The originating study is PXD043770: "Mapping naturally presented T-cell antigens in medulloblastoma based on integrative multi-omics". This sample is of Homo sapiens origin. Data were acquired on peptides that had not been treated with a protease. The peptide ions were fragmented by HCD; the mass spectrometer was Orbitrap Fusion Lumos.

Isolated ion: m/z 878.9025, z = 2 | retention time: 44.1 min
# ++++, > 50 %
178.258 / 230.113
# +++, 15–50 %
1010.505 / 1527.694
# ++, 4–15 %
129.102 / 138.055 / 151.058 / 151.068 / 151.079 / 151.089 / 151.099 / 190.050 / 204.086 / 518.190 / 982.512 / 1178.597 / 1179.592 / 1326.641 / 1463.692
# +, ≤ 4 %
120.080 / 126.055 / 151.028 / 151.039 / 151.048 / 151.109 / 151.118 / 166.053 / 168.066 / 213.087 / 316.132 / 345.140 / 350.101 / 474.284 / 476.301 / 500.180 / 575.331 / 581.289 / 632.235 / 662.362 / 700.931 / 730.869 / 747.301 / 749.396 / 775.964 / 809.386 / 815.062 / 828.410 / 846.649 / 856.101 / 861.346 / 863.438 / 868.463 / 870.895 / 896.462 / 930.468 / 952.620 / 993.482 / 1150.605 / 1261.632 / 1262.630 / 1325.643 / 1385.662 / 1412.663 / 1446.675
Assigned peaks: 120.080 [imm F], 213.087 [y2-NH3], 230.113 [y2], 316.132 [internal PAM(+15.99)], 345.140 [y3], 350.101 [internal M(+15.99)SD], 518.190 [internal PAM(+15.99)SD], 575.331 [b5], 581.289 [b11-NH3 2+], 632.235 [y6-H2O], 662.362 [b6], 747.301 [y7], 749.396 [b7], 861.346 [y8], 868.463 [a8], 896.462 [b8], 982.512 [a9], 993.482 [b9-NH3], 1010.505 [b9], 1150.605 [a11], 1178.597 [b11], 1179.592 [b11 M+1], 1261.632 [b12-CH4SO], 1262.630 [b12-CH4SO M+1], 1325.643 [b12], 1412.663 [b13], 1463.692 [b14-CH4SO], 1527.694 [b14]
Proposed peptides:
#1 LARAYSSFNPAM(+15.99)SDPN	very strong
Formula: C75H113N21O26S
Calculated monoisotopic mass: 1755.7886 Da
Precursor error: +1.0 ppm
Matched intensity: 47%
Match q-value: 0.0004
Species: Homo sapiens
Measured neutral mass: 1755.790 Da